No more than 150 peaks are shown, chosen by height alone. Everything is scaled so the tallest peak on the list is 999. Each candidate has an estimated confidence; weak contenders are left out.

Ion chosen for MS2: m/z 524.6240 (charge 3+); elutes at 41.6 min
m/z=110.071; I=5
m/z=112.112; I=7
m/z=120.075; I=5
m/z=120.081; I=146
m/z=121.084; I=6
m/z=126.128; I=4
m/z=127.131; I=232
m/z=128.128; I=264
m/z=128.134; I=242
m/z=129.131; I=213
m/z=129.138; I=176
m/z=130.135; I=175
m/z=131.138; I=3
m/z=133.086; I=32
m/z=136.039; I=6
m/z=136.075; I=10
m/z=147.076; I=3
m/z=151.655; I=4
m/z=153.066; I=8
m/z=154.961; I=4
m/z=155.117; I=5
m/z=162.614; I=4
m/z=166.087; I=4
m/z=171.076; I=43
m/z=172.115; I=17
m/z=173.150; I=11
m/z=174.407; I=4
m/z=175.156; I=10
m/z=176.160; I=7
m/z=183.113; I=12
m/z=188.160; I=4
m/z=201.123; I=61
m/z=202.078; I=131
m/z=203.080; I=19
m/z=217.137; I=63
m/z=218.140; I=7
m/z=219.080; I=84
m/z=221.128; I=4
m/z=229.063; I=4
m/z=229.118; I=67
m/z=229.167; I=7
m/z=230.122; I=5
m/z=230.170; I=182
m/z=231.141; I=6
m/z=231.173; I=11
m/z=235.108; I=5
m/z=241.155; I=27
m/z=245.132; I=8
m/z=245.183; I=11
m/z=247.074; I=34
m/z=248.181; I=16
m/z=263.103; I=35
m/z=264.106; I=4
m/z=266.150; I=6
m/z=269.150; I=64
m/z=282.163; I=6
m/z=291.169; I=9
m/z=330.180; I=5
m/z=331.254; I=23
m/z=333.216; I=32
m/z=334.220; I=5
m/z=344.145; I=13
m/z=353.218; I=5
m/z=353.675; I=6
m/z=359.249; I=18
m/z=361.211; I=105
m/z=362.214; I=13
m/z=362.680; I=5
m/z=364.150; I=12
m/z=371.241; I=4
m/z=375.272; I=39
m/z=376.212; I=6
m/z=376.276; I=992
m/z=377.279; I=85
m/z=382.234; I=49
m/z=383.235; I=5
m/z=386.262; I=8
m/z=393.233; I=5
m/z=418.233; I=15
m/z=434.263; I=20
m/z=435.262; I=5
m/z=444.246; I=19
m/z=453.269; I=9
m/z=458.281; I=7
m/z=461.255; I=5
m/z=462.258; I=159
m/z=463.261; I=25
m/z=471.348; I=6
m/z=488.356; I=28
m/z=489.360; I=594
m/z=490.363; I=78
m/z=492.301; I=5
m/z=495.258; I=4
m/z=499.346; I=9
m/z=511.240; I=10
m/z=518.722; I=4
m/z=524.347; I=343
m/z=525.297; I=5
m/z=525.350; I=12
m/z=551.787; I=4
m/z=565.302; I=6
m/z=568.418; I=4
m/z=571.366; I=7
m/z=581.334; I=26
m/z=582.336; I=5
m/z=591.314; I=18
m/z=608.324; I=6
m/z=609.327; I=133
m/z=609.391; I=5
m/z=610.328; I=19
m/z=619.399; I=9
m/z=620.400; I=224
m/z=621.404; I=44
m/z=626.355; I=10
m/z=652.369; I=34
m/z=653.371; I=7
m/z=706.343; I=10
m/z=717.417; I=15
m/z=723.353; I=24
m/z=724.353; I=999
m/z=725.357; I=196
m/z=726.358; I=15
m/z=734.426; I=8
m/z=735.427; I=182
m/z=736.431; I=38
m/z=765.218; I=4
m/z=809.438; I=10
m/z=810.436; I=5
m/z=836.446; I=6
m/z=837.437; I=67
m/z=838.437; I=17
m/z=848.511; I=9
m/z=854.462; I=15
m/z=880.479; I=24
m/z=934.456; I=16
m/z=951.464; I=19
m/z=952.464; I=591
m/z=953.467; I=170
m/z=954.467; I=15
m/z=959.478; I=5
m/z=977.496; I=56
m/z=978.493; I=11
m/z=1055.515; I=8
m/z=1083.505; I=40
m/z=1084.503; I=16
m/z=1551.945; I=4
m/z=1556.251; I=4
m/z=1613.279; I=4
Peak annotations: y1 +K(tmt) 376.276, y2 +I 489.360, y2^2 245.183, y3 +M 620.400, y4 +D 735.427, y5 +I 848.511, b1 +(tmt)-M 361.211, b2 +T 462.258, b3 +F 609.327, b4 +D 724.353, b5 +I 837.437, b6 +D 952.464, b7 +M 1083.505, y1-17 359.249, y2-18 471.348, y4-18 717.417, b2-18 444.246, b3-18 591.314, b4-18 706.343, b6-18 934.456, a1 333.216, a2 434.263, a3 581.334, a5 809.438, a7 1055.515, int DI-28 201.123, int MI-28 217.137, int DM-28 219.080, int DI 229.118, int FD-28 235.108, int MI 245.132, int DM 247.074, int FD 263.103, int DID 344.145, int TFD 364.150, immonium F 120.081, intact tag 230.170, reporter ion 126.128, reporter ion 127.131, reporter ion 128.128, reporter ion 128.134, reporter ion 129.131, reporter ion 129.138, reporter ion 130.135, reporter ion 131.138, immonium F M+1 121.084, int MI-28 M+1 218.140, int DI M+1 230.122, intact tag M+1 231.173, int FD M+1 264.106, a1 M+1 334.220, b1 M+1 362.214, y1 M+1 377.279, b2 M+1 463.261, y2 M+1 490.363, a3 M+1 582.336, b3 M+1 610.328, y3 M+1 621.404, b4 M+1 725.357, b4 M+2 726.358, y4 M+1 736.431, a5 M+1 810.436, b5 M+1 838.437, b6 M+1 953.467, b6 M+2 954.467, b7 M+1 1084.503
Suggested sequence: (tmt)-MTFDIDMIK(tmt)
Confidence: 99%
Modifications: a TMT 6/10/11-plex tag on the N-terminus and a TMT 6/10/11-plex tag on K9; Calculated monoisotopic mass: 1570.8505 Da; Error: -0.2 ppm; Order not shown by the fragments: none

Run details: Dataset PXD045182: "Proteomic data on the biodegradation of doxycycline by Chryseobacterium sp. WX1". This one is from Chryseobacterium sp. P567. Sample details: strain: WX1; material: cells; time: 24 h; medium: doxycycline degradation medium. Digestion enzyme: trypsin. Acquired on Orbitrap Exploris 480 with HCD.